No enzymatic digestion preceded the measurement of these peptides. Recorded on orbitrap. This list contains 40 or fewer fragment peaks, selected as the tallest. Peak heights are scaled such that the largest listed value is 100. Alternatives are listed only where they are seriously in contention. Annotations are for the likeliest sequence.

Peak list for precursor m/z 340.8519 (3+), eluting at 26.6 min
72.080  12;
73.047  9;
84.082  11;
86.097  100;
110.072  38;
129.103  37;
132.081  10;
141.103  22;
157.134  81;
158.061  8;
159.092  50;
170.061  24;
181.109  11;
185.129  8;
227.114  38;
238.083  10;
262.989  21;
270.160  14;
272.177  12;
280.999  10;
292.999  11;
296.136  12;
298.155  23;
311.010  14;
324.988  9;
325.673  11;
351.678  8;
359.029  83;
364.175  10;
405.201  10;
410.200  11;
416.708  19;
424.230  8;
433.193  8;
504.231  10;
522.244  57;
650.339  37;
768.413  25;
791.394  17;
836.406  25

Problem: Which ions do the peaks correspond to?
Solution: 227.114: y2 +HA; 364.175: y3 +H; 522.244: y5 +GT; 650.339: y6 +K; 325.673: y6(2+); 185.129: b2 +AL; 504.231: y5-H2O; 410.200: y7-NH3(2+); 157.134: a2; 296.136: internal-GTH; 424.230: internal-KGTH; 433.193: internal-GTHH; 84.082: Imm-K-NH3; 86.097: Imm-L/I; 110.072: Imm-H; 159.092: Imm-W

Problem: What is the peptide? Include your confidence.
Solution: ALWKGTHHA 99%